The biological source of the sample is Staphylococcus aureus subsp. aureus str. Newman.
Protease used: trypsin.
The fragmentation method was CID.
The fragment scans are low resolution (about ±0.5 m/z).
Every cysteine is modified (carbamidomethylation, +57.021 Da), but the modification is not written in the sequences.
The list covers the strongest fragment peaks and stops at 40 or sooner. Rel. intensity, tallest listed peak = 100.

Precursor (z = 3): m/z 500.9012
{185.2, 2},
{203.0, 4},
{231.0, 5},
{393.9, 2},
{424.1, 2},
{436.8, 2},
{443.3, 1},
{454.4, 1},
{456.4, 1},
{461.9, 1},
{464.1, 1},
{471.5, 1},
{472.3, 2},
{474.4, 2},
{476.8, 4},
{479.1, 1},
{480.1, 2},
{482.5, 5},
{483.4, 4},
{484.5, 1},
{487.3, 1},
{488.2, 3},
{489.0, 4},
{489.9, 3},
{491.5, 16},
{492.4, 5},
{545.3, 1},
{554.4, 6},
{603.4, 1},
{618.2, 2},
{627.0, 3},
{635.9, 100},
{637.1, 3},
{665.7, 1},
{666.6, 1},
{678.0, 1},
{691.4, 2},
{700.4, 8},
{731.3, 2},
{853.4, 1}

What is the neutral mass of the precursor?
The neutral mass is 1499.682 Da, from (m/z − 1.00728) × 3.

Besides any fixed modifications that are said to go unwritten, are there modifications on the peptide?
None.

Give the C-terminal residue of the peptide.
K, lysine.

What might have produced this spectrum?
TEYEMTQDLKDK [very strong]

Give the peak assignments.
203.0  a2
231.0  b2
393.9  b3
491.5  b8-17^2+
554.4  y9^2+
635.9  y10^2+
700.4  y11^2+

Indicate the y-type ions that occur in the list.
y9, y10 and y11.